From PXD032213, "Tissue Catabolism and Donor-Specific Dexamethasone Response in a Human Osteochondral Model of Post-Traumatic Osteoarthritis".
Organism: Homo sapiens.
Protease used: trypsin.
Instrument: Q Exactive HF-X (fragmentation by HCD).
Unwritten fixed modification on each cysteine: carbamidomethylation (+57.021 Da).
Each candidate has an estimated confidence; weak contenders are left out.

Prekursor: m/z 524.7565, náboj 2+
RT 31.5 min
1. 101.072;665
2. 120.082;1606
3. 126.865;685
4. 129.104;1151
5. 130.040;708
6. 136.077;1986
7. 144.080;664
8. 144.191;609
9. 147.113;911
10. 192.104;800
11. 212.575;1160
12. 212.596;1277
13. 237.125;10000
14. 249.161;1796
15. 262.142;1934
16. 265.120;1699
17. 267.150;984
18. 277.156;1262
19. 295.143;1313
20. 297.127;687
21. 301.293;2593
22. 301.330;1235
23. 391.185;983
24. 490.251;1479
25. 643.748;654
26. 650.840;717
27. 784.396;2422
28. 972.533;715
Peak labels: {"120.082": "imm F", "129.104": "y1-H2O", "136.077": "imm Y", "147.113": "y1", "237.125": "a2", "262.142": "y2", "265.120": "b2", "391.185": "y3", "490.251": "y4", "784.396": "y6"}
Candidate peptides:
1) TYFFVEDK | secure, 99%
PTMs: none
Molecular formula: C51H69N9O15
Monoisotopic mass: 1047.4913 Da
Precursor mass error: +6.8 ppm
Explained intensity: 57%
Protein match: Stromelysin-1 (MMP3, P08254)
Location: 400-407